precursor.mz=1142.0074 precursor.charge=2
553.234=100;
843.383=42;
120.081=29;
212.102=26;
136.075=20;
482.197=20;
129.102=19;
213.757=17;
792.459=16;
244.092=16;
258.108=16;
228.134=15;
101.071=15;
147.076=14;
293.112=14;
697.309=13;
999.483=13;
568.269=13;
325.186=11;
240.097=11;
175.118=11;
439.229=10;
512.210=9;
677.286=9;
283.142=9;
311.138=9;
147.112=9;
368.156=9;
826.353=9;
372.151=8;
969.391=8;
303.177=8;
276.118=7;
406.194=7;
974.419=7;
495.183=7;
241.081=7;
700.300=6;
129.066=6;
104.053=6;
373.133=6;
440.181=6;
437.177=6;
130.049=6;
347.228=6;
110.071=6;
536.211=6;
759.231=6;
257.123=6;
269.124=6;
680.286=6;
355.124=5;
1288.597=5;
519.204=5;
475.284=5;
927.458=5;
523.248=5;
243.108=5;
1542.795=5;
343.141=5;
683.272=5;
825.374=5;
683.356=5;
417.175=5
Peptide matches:
#1 DQQSAFYEILNMPNLNEEQ (confidence 0.99)
Monoisotopic mass: 2282.0161 Da | Precursor error: -7.0 ppm | Intensity explained: 43% | Cleavages seen: 9 of 18 | Peptide ends: one end was not made by the enzyme | Residues the ladder does not order: D1-Q2, S4-F6, Y7-E8, I9-N11, P13-L15, N16-E17
Explained peaks: 101.071: imm(Q); 104.053: imm(M); 120.081: imm(F); 129.066: y1-H2O; 130.049: y1-NH3; 136.075: imm(Y); 147.076: y1; 244.092: b2; 258.108: y2-H2O; 276.118: y2; 325.186: int(PNL); 343.141: int(NMP); 355.124: b3-NH3; 372.151: b3; 373.133: int(NEE); 406.194: int(YEI); 439.229: int(PNLN); 440.181: int(FYE); 512.210: b5-H2O; 519.204: y4; 568.269: int(PNLNE); 677.286: b6; 697.309: int(PNLNEE); 825.374: y7-H2O; 826.353: y7-NH3; 843.383: y7; 969.391: b8; 974.419: y8

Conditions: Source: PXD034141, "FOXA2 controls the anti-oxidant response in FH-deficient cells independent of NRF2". The sample was prepared from Mus musculus. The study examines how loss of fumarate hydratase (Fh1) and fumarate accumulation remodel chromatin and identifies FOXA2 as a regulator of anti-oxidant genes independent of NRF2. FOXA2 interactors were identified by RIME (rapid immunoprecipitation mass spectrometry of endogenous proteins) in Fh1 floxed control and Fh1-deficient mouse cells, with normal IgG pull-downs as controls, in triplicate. Recorded for this sample: strain: Fh1-/- clone 1 cell line; material: cells; genotype: Fh1 knockout; time: 48 hours culture; extract: RIME immunoprecipitation, on-bead tryptic digest. Digestion of the proteins employed trypsin. Fragmentation: HCD; instrument: Q Exactive HF.